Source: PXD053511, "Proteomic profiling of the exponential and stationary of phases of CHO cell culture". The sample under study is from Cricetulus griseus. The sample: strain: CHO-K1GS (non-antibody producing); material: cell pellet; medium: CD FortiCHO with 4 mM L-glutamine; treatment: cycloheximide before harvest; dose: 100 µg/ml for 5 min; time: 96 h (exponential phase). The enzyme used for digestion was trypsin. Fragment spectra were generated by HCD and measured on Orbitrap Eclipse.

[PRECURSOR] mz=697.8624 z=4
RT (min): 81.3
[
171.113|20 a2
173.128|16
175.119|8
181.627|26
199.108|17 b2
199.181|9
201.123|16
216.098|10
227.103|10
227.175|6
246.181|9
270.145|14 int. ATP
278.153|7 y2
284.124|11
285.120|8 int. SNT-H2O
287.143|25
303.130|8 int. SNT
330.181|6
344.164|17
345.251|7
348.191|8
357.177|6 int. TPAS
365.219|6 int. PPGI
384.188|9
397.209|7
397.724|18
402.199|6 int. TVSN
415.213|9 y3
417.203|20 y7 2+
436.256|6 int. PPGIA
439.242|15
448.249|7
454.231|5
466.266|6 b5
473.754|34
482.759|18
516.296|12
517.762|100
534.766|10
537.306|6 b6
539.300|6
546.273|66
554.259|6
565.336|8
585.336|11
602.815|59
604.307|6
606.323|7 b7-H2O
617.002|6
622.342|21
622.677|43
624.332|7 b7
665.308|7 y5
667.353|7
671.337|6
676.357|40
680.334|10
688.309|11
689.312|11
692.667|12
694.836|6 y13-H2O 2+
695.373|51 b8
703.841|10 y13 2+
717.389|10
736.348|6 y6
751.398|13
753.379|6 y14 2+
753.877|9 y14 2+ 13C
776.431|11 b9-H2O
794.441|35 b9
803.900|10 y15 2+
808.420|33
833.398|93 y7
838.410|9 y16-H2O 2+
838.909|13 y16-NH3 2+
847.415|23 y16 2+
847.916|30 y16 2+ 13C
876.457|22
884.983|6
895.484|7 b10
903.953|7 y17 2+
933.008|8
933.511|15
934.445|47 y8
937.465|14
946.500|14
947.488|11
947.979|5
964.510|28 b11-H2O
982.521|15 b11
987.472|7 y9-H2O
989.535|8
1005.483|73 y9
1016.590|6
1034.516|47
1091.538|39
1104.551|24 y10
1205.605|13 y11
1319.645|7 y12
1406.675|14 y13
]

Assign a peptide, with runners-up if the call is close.
  TPPGIASAVTSISTVSNTVATPASYHMK 0.98

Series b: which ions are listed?
b2, b5, b6, b7, b8, b9, b10 and b11.

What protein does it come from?
Vesicle-associated membrane protein-associated protein A (Vapa, A0A9J7FD42), residues 142 to 169 (shared; other genes: 1).

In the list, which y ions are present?
y2, y3, y5, y6, y7, y8, y9, y10, y11, y12, y13, y14, y15, y16 and y17.

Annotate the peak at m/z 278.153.
The peak at m/z 278.153 belongs to y2, i.e. the last 2 residues (MK), charge 1+.